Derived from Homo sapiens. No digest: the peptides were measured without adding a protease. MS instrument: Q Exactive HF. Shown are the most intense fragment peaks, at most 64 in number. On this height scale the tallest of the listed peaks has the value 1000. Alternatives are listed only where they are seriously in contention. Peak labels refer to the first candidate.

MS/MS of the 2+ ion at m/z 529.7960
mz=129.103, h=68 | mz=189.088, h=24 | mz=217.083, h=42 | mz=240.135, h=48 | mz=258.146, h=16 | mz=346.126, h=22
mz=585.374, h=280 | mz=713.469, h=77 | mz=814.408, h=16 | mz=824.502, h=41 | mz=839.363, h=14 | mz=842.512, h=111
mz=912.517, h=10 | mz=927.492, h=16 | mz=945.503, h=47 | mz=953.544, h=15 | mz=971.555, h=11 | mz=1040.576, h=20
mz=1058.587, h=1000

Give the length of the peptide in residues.
9 residues in total.

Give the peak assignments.
585.374 (y5), 713.469 (y6), 842.512 (y7), 971.555 (y8), 217.083 (b2), 346.126 (b3), 814.408 (b7), 927.492 (b8), 824.502 (y7-H2O), 953.544 (y8-H2O), 189.088 (a2), 1058.587 (precursor)

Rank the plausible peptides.
SEEKPSRLI
Estimated probability: 0.99
Other possibilities: none

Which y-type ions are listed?
y5, y6, y7 and y8.

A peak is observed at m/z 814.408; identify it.
m/z 814.408 is due to b7, that is, the first 7 residues (SEEKPSR), charge 1+.

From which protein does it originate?
RNA-binding protein 6 (RBM6, P78332), residues 450 to 458.